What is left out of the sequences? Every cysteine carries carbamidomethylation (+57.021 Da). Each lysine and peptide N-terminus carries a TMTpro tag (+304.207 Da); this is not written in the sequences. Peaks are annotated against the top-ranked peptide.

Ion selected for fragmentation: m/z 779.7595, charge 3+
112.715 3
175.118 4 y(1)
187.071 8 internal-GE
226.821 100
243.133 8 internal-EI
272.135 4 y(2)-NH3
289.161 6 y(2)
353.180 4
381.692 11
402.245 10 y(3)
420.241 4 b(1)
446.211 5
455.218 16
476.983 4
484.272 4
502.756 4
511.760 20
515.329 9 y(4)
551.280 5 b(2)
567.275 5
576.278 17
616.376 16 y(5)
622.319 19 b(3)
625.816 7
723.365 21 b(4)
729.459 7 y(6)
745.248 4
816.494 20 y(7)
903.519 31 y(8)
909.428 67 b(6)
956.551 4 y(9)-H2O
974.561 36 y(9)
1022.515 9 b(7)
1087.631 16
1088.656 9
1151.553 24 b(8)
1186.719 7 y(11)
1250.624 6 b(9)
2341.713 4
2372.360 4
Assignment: DMATGEIEVLASSLTIINR
Confidence: 99%
Formula: C94[13C]7H174N24[15N]2O34S
Monoisotopic mass: 2336.2582 Da
Mass error: -0.7 ppm
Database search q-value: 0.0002
Residues the ladder does not order: G5-E6

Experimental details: The digesting enzyme was trypsin. MS/MS acquired on Orbitrap Fusion Lumos.